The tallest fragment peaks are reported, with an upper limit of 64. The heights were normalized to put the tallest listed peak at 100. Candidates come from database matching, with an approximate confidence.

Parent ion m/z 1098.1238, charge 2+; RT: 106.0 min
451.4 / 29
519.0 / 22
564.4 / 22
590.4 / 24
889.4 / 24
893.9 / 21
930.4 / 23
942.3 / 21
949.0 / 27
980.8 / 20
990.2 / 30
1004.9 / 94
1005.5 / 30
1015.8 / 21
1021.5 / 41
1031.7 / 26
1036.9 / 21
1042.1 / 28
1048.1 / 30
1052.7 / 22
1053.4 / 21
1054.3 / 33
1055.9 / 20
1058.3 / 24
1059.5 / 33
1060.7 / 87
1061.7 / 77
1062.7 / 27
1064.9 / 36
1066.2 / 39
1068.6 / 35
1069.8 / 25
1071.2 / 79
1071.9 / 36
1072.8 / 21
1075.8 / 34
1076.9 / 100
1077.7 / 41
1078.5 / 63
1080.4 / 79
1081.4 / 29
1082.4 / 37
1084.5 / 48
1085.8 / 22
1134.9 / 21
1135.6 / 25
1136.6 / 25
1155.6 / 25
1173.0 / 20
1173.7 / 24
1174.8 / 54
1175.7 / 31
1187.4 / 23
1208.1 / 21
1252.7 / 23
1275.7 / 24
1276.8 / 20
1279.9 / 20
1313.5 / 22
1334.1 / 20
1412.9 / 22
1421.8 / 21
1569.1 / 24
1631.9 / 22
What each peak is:
451.4 y(1) +K(tmtpro)
564.4 y(2) +L
1021.5 y(6)
590.4 b(3) +(tmtpro)-GID
1059.5 b(8)
1174.8 b(9) +D
1631.9 b(13)
1031.7 a(8)
1175.7 b(9) iso1
Proposed peptide: (tmtpro)-GIDLGSLVDNEVDLK(tmtpro) - probable, 90%
Modified residues: a TMTpro tag on the N-terminus and a TMTpro tag on K15
Precursor error: -0.5 ppm
Protein: Sterol regulatory element-binding protein 2 (SREBF2, Q12772)
Taxon: Homo sapiens

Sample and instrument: The sample was prepared from Homo sapiens. Experimental condition: strain: HEK293T; material: cultured cells; extract: AHA-labelled newly synthesized proteins, streptavidin enrichment. The digesting enzyme was trypsin. Acquisition: CID on Orbitrap Fusion Lumos. Low-resolution MS/MS; allow 0.5 m/z on fragment masses.